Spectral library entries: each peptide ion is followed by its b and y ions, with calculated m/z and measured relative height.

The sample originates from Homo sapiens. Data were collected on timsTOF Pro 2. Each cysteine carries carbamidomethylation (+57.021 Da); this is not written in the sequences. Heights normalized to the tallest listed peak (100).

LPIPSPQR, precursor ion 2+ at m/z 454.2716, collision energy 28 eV
211.144	3	b2
324.228	5	b3
400.230	4	y3
487.262	7	y4
584.315	100	y5
697.399	11	y6
794.452	5	y7

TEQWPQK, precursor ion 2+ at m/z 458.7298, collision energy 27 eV
231.098	16	b2
275.171	28	y2
359.156	29	b3
372.224	100	y3
545.235	28	b4
558.303	61	y4
642.288	7	b5
686.362	40	y5
815.405	19	y6

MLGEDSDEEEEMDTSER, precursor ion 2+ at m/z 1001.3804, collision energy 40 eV
245.132	37	b2
302.153	76	b3
391.194	61	y3
431.196	37	b4
492.241	100	y4
546.223	42	b5
607.268	39	y5
633.255	81	b6
738.309	64	y6
748.282	44	b7
867.351	93	y7
877.324	34	b8
996.394	69	y8
1125.436	78	y9
1254.479	19	y10

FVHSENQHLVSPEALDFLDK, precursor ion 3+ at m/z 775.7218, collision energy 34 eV
262.140	56	y2
375.224	18	y3
384.203	65	b3
411.224	43	y7²⁺
471.235	35	b4
490.223	96	b8²⁺
522.292	35	y4
524.271	25	y9²⁺
546.765	100	b9²⁺
567.787	38	y10²⁺
596.299	75	b10²⁺
600.278	7	b5
637.319	16	y5
639.815	75	b11²⁺
688.341	24	b12²⁺
714.321	28	b6
742.393	26	y13²⁺
750.403	6	y6
788.381	29	b14²⁺
806.422	28	y14²⁺
821.440	30	y7
842.379	23	b7
844.923	33	b15²⁺
863.444	24	y15²⁺
902.437	30	b16²⁺
927.965	6	y16²⁺
950.483	30	y8
971.481	32	y17²⁺
975.971	14	b17²⁺
979.438	6	b8
1032.513	14	b18²⁺
1040.011	31	y18²⁺
1047.536	36	y9
1090.026	25	b19²⁺
1134.568	35	y10
1191.591	31	b10
1233.636	26	y11
1346.720	18	y12

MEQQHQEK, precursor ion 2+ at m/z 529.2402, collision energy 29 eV
261.090	21	b2
276.155	43	y2
389.149	42	b3
404.214	20	y3
541.273	48	y4
654.266	35	b5
669.331	100	y5
797.390	40	y6
911.368	20	b7
926.433	21	y7